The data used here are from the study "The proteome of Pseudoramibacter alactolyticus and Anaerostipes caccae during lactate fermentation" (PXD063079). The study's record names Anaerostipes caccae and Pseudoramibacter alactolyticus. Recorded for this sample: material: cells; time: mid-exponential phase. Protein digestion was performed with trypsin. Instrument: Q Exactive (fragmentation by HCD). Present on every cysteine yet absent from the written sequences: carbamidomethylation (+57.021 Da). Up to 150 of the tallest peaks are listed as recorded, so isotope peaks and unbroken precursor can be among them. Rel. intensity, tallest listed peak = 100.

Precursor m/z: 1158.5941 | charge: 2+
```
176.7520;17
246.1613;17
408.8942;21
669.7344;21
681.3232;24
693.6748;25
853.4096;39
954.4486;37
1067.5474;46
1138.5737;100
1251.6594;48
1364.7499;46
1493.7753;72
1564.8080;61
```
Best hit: FFENTLAEIIALTGEYSELR - high
PTMs: none
Molecular formula: C106H162N24O34
Calculated monoisotopic mass: 2315.1685 Da
Precursor mass error: +2.2 ppm
Cleavages seen: 8 of 19
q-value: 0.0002
Taxon: Anaerostipes caccae
Precursor neutral mass: 2315.174 Da
Ions assigned:
y7	853.4096
y8	954.4486
y9	1067.5474
y10	1138.5737
y11	1251.6594
y12	1364.7499
y13	1493.7753
y14	1564.8080